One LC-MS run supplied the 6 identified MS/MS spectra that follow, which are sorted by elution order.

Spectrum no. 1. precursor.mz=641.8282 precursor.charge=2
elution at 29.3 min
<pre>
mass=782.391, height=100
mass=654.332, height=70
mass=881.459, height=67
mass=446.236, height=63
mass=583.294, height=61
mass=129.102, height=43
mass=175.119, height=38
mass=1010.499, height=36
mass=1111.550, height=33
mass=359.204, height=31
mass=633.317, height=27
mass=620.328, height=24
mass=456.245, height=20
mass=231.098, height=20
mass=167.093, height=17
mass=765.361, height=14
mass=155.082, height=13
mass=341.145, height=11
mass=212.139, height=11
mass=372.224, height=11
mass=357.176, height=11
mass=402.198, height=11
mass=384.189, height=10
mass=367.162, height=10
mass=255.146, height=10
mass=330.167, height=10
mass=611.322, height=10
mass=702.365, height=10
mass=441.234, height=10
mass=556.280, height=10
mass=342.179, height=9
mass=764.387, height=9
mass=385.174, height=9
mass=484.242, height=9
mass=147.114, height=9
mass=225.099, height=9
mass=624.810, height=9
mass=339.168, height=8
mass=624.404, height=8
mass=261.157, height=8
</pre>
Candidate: (carb)-KTEVQAHSPSR (high, 99%)
Share of listed intensity explained: 76% | Cleavages seen: 9 of 10
Peak annotations: 175.119 -> y1, 225.099 -> internal HS, 231.098 -> internal TE, 255.146 -> b2-H2O, 330.167 -> internal TEV, 339.168 -> internal EVQ-H2O, 342.179 -> y3-NH3, 357.176 -> internal EVQ, 359.204 -> y3, 384.189 -> b3-H2O, 385.174 -> b3-NH3, 402.198 -> b3, 441.234 -> y8 2+, 446.236 -> y4, 484.242 -> b4-NH3, 556.280 -> y10 2+, 583.294 -> y5, 633.317 -> precursor-NH3 2+, 654.332 -> y6, 764.387 -> y7-H2O, 765.361 -> y7-NH3, 782.391 -> y7, 881.459 -> y8, 1010.499 -> y9, 1111.550 -> y10

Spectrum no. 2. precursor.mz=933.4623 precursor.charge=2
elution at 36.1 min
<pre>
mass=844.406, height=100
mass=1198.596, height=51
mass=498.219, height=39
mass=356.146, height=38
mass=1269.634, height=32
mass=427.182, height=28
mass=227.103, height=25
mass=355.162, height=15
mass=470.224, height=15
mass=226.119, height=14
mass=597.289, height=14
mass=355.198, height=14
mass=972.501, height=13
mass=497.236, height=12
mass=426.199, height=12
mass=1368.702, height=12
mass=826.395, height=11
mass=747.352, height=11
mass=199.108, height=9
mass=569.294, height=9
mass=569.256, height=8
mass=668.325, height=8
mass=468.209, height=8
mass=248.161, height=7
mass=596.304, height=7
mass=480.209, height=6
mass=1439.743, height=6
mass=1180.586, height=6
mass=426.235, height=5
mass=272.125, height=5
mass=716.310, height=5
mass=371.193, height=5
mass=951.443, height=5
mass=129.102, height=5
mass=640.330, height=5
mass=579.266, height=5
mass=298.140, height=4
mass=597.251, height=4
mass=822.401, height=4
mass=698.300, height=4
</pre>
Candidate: PQ(deam)EAAVAPEKPPASDETK (high, 99%)
Share of listed intensity explained: 85% | Cleavages seen: 11 of 17
Peak annotations: 129.102 -> y1-H2O, 199.108 -> a2, 227.103 -> b2, 248.161 -> y2, 272.125 -> internal EAA, 298.140 -> internal APE, 355.198 -> internal PEK, 356.146 -> b3, 371.193 -> internal EAAV, 426.235 -> internal APEK, 427.182 -> b4, 468.209 -> internal PPASD, 470.224 -> a5, 480.209 -> b5-H2O, 498.219 -> b5, 569.294 -> a6, 579.266 -> y5, 597.251 -> internal PPASDE, 597.289 -> b6, 640.330 -> a7, 668.325 -> b7, 747.352 -> y7, 826.395 -> y8-H2O, 844.406 -> y8, 972.501 -> y9, 1180.586 -> y11-H2O, 1198.596 -> y11, 1269.634 -> y12, 1368.702 -> y13, 1439.743 -> y14

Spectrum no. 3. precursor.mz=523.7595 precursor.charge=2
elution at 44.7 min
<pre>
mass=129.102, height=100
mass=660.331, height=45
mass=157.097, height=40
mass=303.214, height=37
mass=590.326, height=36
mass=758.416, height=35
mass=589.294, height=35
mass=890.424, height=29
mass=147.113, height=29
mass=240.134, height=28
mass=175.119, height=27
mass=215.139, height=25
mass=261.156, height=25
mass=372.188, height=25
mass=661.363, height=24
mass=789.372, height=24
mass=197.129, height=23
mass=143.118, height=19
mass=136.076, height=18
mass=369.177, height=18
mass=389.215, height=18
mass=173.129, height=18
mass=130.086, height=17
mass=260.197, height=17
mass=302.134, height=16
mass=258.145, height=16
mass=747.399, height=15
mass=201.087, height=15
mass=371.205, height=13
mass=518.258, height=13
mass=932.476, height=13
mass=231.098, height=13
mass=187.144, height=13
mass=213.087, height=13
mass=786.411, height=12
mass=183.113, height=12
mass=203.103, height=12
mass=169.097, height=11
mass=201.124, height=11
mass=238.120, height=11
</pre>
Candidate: (carb)-LTEAAEQNK (high, 99%)
Share of listed intensity explained: 59% | Cleavages seen: 8 of 8
Peak annotations: 129.102 -> a1, 130.086 -> y1-NH3, 147.113 -> y1, 157.097 -> b1, 201.087 -> internal EA, 203.103 -> internal TE-CO, 213.087 -> internal TE-H2O, 231.098 -> internal TE, 240.134 -> b2-H2O, 258.145 -> b2, 261.156 -> y2, 302.134 -> internal TEA, 369.177 -> b3-H2O, 371.205 -> y3-H2O, 372.188 -> y3-NH3, 389.215 -> y3, 518.258 -> y4, 589.294 -> y5, 660.331 -> y6, 789.372 -> y7, 890.424 -> y8

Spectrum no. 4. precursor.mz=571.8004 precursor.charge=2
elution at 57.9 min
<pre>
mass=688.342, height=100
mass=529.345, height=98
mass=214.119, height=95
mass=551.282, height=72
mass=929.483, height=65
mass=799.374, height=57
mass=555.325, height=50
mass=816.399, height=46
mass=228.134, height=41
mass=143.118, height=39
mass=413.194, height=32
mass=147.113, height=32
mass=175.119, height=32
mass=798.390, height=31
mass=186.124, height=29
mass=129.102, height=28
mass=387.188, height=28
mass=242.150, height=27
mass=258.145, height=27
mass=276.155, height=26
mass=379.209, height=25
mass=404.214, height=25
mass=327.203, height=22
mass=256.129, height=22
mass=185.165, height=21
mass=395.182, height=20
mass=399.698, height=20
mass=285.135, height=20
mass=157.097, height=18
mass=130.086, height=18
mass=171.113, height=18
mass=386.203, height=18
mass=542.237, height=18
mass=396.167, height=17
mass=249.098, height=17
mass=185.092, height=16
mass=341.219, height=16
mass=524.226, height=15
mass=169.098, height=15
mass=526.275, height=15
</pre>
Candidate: (carb)-AVIQHFQEK (high, 99%)
Share of listed intensity explained: 67% | Cleavages seen: 7 of 8
Peak annotations: 129.102 -> y1-H2O, 130.086 -> y1-NH3, 147.113 -> y1, 186.124 -> a2, 214.119 -> b2, 242.150 -> internal IQ, 258.145 -> y2-H2O, 276.155 -> y2, 285.135 -> internal HF, 327.203 -> b3, 341.219 -> internal VIQ, 379.209 -> internal IQH, 386.203 -> y3-H2O, 387.188 -> y3-NH3, 399.698 -> y6-H2O 2+, 404.214 -> y3, 413.194 -> internal QHF, 526.275 -> internal IQHF, 542.237 -> internal HFQE, 551.282 -> y4, 688.342 -> y5, 798.390 -> y6-H2O, 799.374 -> y6-NH3, 816.399 -> y6, 929.483 -> y7

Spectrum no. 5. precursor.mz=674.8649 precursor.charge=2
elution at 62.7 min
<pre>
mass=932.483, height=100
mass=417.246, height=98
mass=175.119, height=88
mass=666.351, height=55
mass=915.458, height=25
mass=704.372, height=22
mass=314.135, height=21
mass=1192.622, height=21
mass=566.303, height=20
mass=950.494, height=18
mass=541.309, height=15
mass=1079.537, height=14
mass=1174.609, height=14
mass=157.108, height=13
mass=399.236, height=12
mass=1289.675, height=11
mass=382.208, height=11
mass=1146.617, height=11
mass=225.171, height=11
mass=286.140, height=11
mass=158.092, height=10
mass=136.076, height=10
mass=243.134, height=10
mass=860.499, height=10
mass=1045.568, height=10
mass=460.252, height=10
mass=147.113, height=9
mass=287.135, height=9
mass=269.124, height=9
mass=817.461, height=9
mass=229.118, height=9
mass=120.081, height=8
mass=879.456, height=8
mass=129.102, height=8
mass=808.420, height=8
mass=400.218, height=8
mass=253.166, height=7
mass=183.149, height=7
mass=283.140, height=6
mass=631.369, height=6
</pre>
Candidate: RLEAAYLDLQ(deam)R (high, 99%)
Share of listed intensity explained: 81% | Cleavages seen: 10 of 10
Peak annotations: 136.076 -> Imm-Y, 157.108 -> y1-H2O, 158.092 -> y1-NH3, 175.119 -> y1, 229.118 -> internal LD, 243.134 -> internal LE, 253.166 -> b2-NH3, 287.135 -> y2-NH3, 382.208 -> b3-NH3, 399.236 -> b3, 400.218 -> y3-NH3, 417.246 -> y3, 541.309 -> b5, 666.351 -> precursor-NH3 2+, 704.372 -> b6, 808.420 -> y6, 817.461 -> b7, 879.456 -> y7, 915.458 -> b8-NH3, 932.483 -> b8, 950.494 -> y8, 1045.568 -> b9, 1079.537 -> y9, 1146.617 -> a10, 1174.609 -> b10, 1192.622 -> y10

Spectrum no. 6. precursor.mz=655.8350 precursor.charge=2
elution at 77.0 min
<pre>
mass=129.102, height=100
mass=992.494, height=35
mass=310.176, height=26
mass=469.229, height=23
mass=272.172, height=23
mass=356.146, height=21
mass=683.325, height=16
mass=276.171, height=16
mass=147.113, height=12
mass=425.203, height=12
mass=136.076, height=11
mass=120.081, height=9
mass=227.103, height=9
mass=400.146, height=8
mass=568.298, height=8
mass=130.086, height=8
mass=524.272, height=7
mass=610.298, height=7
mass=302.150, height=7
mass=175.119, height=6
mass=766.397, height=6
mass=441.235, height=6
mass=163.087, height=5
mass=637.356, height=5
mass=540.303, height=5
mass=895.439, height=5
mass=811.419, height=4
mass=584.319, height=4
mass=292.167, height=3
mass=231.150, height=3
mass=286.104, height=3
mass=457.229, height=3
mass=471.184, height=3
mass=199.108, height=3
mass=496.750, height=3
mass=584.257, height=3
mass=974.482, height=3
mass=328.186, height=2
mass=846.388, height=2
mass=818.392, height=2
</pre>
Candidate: (carb)-FKPEELVDYK (high, 99%)
Share of listed intensity explained: 75% | Cleavages seen: 8 of 9
Peak annotations: 120.081 -> Imm-F, 129.102 -> y1-H2O, 130.086 -> y1-NH3, 136.076 -> Imm-Y, 147.113 -> y1, 163.087 -> a1, 292.167 -> y2-H2O, 302.150 -> b2-NH3, 310.176 -> y2, 328.186 -> internal LVD, 356.146 -> internal PEE, 425.203 -> y3, 457.229 -> internal ELVD, 469.229 -> internal PEEL, 496.750 -> y8 2+, 524.272 -> y4, 568.298 -> internal PEELV, 637.356 -> y5, 683.325 -> internal PEELVD, 766.397 -> y6, 895.439 -> y7, 974.482 -> y8-H2O, 992.494 -> y8

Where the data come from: The sample was taken from Homo sapiens. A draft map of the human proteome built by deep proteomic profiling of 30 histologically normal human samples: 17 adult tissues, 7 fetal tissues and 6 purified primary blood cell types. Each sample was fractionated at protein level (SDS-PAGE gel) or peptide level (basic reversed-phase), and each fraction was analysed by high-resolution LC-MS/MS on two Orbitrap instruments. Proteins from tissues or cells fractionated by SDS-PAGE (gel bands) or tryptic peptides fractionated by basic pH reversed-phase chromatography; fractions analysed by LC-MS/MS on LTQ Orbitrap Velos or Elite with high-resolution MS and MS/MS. Sample conditions: clinical group: histologically normal; time: fetal; material: brain; extract: basic reversed-phase peptide fractionation; method: basic reversed-phase fractionation, LTQ Orbitrap Elite; fraction: 02. The proteins had been digested by trypsin. The technique used to fragment the peptides was HCD.